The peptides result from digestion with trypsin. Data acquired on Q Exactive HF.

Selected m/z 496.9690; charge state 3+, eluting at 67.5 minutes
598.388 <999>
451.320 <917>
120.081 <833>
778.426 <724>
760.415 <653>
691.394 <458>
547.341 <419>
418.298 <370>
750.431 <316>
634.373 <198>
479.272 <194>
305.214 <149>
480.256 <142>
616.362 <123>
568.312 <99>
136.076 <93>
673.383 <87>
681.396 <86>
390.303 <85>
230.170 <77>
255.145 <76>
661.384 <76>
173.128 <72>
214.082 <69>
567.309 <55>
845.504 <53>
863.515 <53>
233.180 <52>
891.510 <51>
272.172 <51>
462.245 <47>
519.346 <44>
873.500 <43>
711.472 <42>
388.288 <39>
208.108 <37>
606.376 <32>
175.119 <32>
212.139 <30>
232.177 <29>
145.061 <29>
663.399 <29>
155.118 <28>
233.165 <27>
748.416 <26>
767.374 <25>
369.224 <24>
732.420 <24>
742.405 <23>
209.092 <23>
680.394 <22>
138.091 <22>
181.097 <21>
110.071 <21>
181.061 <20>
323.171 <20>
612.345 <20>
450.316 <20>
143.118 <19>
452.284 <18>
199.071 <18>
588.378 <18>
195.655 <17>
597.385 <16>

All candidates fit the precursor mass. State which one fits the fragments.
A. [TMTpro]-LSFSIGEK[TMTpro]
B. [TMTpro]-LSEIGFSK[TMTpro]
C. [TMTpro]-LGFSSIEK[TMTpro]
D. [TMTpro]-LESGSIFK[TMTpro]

The answer is D, [TMTpro]-LESGSIFK[TMTpro].

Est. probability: 0.99
Fragment assignments: 451.320 y1, 598.388 y2, 711.472 y3, 418.298 b1, 547.341 b2, 634.373 b3, 691.394 b4, 778.426 b5, 891.510 b6, 616.362 b3-H2O, 673.383 b4-H2O, 760.415 b5-H2O, 873.500 b6-H2O, 390.303 a1, 519.346 a2, 606.376 a3, 663.399 a4, 750.431 a5, 863.515 a6, 145.061 internal-SG, 120.081 imm(F), 305.214 whole tag